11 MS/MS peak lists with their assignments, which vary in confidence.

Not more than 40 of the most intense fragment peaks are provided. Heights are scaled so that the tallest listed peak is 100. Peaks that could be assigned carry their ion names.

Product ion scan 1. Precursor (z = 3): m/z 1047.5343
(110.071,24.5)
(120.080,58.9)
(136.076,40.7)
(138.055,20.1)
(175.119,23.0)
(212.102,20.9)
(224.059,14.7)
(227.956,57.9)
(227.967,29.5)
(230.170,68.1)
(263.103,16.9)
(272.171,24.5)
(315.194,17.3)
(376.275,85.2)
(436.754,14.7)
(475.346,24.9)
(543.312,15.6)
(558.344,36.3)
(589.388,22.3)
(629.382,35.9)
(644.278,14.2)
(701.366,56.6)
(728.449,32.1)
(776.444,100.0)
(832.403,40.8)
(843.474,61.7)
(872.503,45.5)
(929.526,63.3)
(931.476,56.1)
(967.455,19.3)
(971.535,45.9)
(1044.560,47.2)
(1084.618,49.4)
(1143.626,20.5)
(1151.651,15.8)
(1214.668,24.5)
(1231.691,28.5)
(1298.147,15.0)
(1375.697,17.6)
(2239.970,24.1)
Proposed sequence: unknown

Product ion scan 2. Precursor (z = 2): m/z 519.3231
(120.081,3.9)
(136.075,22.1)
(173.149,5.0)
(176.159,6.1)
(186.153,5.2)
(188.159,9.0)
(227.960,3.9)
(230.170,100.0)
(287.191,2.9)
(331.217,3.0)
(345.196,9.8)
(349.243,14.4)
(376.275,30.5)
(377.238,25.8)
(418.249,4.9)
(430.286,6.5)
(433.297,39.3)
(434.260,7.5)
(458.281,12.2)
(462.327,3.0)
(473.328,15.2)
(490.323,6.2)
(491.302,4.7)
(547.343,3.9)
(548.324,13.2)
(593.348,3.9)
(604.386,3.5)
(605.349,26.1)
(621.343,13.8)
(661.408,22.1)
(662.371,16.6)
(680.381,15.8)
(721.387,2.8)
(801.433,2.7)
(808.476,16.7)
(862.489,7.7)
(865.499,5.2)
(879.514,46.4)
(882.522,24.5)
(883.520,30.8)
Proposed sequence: unidentified

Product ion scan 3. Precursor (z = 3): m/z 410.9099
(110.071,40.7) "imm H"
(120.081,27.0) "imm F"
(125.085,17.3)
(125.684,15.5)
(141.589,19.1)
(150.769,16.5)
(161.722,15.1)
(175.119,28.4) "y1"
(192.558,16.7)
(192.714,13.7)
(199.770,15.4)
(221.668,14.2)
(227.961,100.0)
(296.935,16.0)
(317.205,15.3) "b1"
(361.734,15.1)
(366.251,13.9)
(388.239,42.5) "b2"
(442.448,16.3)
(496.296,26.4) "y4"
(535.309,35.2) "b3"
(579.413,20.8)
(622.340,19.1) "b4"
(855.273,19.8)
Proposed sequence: (+229.16)-SAFSLALHR, probability 0.90
Modified residues: a TMT 6/10/11-plex tag on the N-terminus | Calculated monoisotopic mass: 1229.7083 Da | Mass error: -0.4 ppm

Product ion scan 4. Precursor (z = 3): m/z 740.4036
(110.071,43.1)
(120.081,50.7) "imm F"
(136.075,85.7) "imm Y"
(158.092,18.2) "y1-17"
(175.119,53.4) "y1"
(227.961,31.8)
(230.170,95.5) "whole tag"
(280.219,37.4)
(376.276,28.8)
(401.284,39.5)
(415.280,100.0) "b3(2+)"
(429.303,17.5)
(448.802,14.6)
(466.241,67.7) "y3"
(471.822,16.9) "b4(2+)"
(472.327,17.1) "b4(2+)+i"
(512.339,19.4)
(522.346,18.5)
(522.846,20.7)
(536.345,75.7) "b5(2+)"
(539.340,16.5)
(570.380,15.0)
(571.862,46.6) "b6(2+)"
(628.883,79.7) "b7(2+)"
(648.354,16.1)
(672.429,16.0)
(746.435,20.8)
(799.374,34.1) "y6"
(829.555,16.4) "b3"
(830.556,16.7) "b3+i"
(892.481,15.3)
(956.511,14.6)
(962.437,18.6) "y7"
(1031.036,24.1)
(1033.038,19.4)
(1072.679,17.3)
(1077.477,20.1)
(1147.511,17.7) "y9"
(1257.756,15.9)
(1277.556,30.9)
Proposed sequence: (+229.16)-K(+229.16)LEIEANYAFDQYR as its M+1 isotope, probability 0.90
Modified residues: a TMT 6/10/11-plex tag on the N-terminus and a TMT 6/10/11-plex tag on K1 | Calculated monoisotopic mass: 2217.1836 Da

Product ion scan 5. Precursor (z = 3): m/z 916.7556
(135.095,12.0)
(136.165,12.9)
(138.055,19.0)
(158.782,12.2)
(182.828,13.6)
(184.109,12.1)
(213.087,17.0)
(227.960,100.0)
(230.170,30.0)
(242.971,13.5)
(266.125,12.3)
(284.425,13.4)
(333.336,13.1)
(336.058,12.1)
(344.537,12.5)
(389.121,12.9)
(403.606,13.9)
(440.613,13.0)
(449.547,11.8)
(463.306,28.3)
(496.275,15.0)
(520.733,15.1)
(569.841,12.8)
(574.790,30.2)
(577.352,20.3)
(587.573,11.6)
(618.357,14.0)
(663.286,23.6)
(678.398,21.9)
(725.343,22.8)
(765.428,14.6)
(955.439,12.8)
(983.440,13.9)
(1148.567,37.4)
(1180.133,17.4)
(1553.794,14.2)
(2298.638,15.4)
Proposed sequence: no reliable match

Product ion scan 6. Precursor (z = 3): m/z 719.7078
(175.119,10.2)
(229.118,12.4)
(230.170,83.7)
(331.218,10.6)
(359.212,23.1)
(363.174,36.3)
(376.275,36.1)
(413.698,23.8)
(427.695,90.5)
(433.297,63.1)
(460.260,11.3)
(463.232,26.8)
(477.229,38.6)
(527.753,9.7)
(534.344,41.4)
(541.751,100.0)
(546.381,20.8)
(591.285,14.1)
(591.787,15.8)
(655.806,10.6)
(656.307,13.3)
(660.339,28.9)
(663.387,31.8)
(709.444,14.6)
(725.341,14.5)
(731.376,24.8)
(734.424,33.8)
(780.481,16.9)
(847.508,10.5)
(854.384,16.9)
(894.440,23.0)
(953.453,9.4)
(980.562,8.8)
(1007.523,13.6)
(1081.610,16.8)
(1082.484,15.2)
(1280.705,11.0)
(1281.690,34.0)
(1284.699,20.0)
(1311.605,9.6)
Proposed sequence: no reliable match

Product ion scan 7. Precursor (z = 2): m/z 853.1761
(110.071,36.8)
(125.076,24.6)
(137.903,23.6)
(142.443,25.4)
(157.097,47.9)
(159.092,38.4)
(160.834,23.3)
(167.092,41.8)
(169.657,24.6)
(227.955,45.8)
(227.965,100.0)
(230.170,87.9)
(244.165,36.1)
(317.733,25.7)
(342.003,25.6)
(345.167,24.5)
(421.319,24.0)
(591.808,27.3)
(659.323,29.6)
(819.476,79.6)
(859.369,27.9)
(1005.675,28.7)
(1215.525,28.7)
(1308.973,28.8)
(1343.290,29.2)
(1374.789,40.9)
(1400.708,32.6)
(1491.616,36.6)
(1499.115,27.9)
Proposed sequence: none found

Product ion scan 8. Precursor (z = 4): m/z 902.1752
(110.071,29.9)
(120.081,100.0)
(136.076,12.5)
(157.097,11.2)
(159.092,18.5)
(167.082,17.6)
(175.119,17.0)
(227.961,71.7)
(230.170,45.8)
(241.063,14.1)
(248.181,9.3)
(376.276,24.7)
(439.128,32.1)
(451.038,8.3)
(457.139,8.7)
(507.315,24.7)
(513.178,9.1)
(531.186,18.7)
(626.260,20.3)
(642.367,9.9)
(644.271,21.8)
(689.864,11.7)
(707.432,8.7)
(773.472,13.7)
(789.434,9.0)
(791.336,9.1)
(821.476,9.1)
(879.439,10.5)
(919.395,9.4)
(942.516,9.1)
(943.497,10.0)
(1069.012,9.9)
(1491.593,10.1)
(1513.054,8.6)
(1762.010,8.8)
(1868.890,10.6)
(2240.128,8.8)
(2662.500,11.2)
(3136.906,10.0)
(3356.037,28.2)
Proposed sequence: no reliable match

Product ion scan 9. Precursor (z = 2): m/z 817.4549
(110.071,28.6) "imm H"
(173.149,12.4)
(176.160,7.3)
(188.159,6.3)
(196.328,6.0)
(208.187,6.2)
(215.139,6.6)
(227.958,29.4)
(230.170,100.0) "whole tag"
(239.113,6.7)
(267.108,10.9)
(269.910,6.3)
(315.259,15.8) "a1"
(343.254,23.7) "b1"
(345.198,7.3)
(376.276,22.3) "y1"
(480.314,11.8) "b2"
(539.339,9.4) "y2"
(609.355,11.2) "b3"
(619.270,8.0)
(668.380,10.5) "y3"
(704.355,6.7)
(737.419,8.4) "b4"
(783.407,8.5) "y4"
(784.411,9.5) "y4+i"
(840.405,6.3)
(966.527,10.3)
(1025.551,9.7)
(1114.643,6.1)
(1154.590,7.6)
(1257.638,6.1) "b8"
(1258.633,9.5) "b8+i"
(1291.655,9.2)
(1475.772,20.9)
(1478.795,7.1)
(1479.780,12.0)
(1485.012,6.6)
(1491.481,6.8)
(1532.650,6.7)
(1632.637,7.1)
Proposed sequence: (+229.16)-LHEQLDEYK(+229.16) as its M+1 isotope, probability 0.90
Modified residues: a TMT 6/10/11-plex tag on the N-terminus and a TMT 6/10/11-plex tag on K9 | Calculated monoisotopic mass: 1631.8925 Da

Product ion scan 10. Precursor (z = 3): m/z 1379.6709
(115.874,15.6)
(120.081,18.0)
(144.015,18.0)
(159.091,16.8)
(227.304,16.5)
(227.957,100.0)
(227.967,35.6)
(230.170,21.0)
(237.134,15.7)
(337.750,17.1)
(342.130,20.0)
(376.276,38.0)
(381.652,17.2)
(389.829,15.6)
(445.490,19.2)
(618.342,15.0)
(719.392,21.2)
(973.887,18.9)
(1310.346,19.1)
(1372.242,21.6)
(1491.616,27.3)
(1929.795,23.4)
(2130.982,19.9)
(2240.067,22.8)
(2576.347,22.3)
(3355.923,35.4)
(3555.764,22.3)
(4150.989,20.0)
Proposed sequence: not identified

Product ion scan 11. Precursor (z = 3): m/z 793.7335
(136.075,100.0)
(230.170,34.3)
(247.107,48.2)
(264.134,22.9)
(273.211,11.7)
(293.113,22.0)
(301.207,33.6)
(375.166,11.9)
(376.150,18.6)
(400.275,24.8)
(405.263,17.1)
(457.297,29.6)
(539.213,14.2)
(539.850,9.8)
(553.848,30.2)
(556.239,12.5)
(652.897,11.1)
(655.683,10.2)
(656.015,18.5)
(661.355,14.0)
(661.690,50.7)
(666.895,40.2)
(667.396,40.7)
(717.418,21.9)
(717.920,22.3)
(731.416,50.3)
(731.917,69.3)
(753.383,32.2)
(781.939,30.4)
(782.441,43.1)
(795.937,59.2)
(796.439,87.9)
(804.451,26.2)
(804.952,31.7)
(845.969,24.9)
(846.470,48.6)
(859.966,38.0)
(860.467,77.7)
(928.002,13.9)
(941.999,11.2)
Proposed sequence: unknown

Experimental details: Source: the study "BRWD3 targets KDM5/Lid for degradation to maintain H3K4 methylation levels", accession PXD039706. The sample analysed here came from Drosophila melanogaster. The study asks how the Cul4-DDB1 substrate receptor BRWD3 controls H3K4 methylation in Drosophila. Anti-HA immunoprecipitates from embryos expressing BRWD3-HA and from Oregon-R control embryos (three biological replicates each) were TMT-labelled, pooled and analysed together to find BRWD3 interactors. Sample details: material: embryos; time: 18-24 h after egg laying; extract: anti-HA immunoprecipitation; mixed conditions: BRWD3-HA IP and Oregon-R control IP, 3 replicates each. Cleaved with trypsin. Fragmentation was carried out by HCD, with Orbitrap Fusion as the instrument.